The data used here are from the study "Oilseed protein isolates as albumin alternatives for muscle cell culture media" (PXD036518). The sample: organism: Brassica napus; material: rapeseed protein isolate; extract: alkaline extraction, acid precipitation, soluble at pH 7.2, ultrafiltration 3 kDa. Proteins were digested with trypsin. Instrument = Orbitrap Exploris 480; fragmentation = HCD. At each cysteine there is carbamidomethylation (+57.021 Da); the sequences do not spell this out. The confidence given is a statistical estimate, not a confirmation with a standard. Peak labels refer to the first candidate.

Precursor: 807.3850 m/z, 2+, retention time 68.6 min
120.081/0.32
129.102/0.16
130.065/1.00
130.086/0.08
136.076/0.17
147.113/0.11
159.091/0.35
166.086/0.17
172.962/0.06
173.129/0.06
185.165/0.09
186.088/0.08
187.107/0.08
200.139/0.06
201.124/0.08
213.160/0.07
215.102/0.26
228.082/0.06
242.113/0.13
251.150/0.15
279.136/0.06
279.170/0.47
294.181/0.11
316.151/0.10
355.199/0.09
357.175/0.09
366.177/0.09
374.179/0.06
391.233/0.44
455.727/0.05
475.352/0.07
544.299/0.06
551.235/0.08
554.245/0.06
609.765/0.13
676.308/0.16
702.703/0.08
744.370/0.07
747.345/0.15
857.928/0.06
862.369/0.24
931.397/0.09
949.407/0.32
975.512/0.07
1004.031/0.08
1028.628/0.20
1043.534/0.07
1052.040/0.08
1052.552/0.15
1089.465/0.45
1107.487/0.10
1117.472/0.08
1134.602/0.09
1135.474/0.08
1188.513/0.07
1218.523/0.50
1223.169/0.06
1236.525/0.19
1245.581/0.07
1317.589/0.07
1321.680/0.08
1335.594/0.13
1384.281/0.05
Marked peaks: 166.086 [y1], 279.170 [y2], 251.150 [b2], 366.177 [b3], 676.308 [b5], 747.345 [b6], 374.179 [b6(2+)], 862.369 [b7], 949.407 [b8], 1135.474 [b9], 1236.525 [b10], 1335.594 [b11], 931.397 [b8-H2O], 1117.472 [b9-H2O], 1218.523 [b10-H2O], 609.765 [b10-H2O(2+)], 1317.589 [b11-H2O], 1107.487 [a9], 173.129 [TV-CO internal], 185.165 [VL-CO internal], 201.124 [TV internal], 213.160 [VL internal], 120.081 [imm(F)], 136.076 [imm(Y)], 159.091 [imm(W)]
Top hit: LHDYFADSWTVLF
P(correct): 99%
Formula: C79H104N16O21; Calculated monoisotopic mass: 1612.7562 Da; Precursor error: -0.5 ppm; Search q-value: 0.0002; Measured neutral mass: 1612.755 Da; Order not fixed by the main ion series: L1-H2, Y4-F5